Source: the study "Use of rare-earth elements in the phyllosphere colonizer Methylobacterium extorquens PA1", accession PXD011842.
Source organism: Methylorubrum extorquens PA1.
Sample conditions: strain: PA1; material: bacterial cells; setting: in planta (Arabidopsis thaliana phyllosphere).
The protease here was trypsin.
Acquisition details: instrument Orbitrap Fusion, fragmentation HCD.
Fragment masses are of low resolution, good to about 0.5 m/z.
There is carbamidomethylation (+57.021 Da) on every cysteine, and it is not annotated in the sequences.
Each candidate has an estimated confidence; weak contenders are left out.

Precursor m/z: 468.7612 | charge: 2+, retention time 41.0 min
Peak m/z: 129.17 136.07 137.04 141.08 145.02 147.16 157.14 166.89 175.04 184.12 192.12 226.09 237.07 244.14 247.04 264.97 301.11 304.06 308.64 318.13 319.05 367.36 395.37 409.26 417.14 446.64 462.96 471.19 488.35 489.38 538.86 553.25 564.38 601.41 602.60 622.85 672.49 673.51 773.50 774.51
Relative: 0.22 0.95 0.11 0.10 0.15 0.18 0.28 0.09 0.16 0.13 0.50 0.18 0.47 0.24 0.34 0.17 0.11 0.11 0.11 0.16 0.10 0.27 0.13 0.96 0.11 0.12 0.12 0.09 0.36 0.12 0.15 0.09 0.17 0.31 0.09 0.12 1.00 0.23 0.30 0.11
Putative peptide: YTALALER
Chance of being right: 0.99
Mods: none
Chemical formula: C42H69N11O13
Intensity explained: 39%
Bonds covered: 7 of 7
Peak identities:
  175.04 y1
  304.06 y2
  417.14 y3
  488.35 y4
  601.41 y5
  672.49 y6
  773.50 y7
  157.14 y1-H2O
  318.13 b3-H2O
  237.07 a2
  489.38 y4 iso1
  602.60 y5 iso1
  673.51 y6 iso1
  774.51 y7 iso1